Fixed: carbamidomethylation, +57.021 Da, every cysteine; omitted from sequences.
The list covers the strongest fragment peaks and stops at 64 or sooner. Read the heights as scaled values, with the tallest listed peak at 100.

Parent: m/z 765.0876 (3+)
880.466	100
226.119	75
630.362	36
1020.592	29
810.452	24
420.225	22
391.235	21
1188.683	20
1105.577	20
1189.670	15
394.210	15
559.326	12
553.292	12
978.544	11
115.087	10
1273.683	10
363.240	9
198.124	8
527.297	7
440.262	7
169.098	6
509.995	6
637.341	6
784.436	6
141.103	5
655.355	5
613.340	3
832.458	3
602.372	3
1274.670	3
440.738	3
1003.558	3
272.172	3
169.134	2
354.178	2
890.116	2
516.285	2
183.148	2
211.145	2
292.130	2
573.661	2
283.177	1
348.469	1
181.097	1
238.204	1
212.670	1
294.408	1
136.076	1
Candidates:
* PLPPPQPPPVPAPQPQQSPAPR (very likely, 90%)
Molecular formula: C106H165N29O28
Monoisotopic mass: 2292.2379 Da
Explained intensity: 81%
Bonds covered: 9 of 21
From protein: Mediator of RNA polymerase II transcription subunit 9 (MED9, Q9NWA0)
Protein positions: 29-50
Neutral mass: 2292.241 Da
Order not fixed by the main ion series: P1-L2, P3-Q6, P7-V10, P11-A12, P13-Q14, P15-Q16, P19-A20, P21-R22
Peak assignments:
141.103 int(PA-28)
169.098 int(PA)
183.148 a2
198.124 int(PQ-28)
211.145 b2
226.119 int(PQ)
272.172 y2
354.178 int(QPQ)
391.235 int(PPPV)
394.210 int(PAPQ)
420.225 int(PPPQ)
440.262 y4
440.738 y8^2
527.297 y5
553.292 y10^2
559.326 int(PPPVPA)
602.372 a6
613.340 b6-17
630.362 b6
637.341 y12^2
655.355 y6
832.458 y16^2
880.466 y8
1003.558 b10-17
1020.592 b10
1105.577 y10
1188.683 b12
1273.683 y12

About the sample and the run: Taxonomy: Homo sapiens. Proteolytic enzyme: trypsin. Fragmentation method: HCD.